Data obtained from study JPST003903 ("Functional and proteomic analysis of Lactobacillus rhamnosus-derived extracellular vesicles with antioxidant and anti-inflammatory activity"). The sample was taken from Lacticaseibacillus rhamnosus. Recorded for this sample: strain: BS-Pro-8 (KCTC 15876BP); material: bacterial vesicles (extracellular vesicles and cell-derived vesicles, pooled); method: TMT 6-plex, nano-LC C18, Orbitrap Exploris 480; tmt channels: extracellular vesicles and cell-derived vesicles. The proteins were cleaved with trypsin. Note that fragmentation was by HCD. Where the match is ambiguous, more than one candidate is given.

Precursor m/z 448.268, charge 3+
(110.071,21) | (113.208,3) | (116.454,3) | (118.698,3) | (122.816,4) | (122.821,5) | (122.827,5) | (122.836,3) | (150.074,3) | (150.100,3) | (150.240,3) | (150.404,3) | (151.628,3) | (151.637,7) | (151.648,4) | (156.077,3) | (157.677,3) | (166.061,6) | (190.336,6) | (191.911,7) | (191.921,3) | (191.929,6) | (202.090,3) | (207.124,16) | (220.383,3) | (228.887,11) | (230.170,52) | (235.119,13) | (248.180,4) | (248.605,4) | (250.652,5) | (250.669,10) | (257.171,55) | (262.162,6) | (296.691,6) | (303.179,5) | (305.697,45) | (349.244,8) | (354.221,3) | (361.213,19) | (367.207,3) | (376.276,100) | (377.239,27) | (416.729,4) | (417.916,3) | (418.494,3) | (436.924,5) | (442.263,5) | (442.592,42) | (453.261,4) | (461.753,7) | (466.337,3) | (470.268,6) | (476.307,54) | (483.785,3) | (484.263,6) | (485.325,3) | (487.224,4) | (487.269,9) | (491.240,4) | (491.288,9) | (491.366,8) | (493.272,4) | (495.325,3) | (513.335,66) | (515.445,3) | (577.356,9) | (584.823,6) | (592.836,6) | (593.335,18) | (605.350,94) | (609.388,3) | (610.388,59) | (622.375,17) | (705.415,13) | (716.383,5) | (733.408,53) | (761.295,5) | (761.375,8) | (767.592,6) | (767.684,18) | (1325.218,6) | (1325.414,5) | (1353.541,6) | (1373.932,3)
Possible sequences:
#1 (+229.16)-FVEQPHK(+229.16) | very strong
Elemental formula: C57[13C]8H101N13[15N]2O15 | Intensity explained: 70% | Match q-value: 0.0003 | From protein: Alanine--tRNA ligase (alaS, A0AAP7FXY3) | Protein positions: 217-223
Assignments:
immonium H: 110.07
internal PH-CO: 207.12
cleaved tag: 230.17
internal PH: 235.12
y(2) 2+: 257.17
y(3) 2+: 305.70
a(1): 349.24
y(4)-NH3 2+: 361.21
y(1): 376.28
b(1): 377.24
parent-H2O 3+: 442.26
parent-NH3 3+: 442.59
b(2): 476.31
y(6) 2+: 483.79
b(6) 2+: 484.26
y(2)-H2O: 495.33
y(2): 513.34
a(3): 577.36
b(3): 605.35
y(3): 610.39
a(4): 705.42
b(4)-NH3: 716.38
b(4): 733.41